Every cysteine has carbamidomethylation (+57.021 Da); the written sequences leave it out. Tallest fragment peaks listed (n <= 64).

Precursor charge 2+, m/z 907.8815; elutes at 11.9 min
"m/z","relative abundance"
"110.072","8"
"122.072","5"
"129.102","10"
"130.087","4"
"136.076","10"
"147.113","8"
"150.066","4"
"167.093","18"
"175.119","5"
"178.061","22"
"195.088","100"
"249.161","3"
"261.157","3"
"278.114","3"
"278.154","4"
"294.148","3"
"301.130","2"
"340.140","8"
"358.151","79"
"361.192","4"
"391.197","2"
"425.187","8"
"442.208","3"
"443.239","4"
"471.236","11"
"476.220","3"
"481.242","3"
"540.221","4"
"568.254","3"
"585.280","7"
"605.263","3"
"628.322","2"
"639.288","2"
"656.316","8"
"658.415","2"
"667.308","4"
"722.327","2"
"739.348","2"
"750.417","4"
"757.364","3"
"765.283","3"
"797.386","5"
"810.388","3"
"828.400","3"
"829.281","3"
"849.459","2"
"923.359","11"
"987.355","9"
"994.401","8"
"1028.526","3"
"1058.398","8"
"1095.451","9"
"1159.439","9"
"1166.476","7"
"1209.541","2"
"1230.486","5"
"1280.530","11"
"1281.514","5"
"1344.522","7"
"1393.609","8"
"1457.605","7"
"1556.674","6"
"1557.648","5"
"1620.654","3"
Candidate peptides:
1) GHYLNATAGTCEDM(+15.99)MK (prob. 55%)
2) GHYLNATAGTCEDMM(+15.99)K (prob. 45%)
From protein: Ribulose bisphosphate carboxylase large chain (rbcL, A0A0G2QXK2); Position in protein: 237-252; Neutral mass: 1813.748 Da
Peak assignments, assuming the first: imm. H = 110.072, y1-H2O = 129.102, y1-NH3 = 130.087, imm. Y = 136.076, y1 = 147.113, a2 = 167.093, b2 = 195.088, y2 = 278.154, internal HY = 301.130, b3-H2O = 340.140, b3 = 358.151, y3-CH4SO = 361.192, internal YLN = 391.197, y3 = 425.187, a4 = 443.239, b4 = 471.236, y4-CH4SO = 476.220, y4 = 540.221, b5-NH3 = 568.254, b5 = 585.280, y5-CH4SO = 605.263, a6 = 628.322, b6-NH3 = 639.288, b6 = 656.316, b7-H2O = 739.348, b7 = 757.364, b8-H2O = 810.388, b8 = 828.400, y6 = 829.281, y8-CH4SO = 923.359, y8 = 987.355, y9-CH4SO = 994.401, y9 = 1058.398, y10-CH4SO = 1095.451, y10 = 1159.439, y11-CH4SO = 1166.476, y11 = 1230.486, y12-CH4SO = 1280.530, y12 = 1344.522, y13-CH4SO = 1393.609, y13 = 1457.605, y14-CH4SO = 1556.674, y14 = 1620.654

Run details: Peptides were generated by digestion with trypsin. The mass spectrometer used for acquisition was Q Exactive.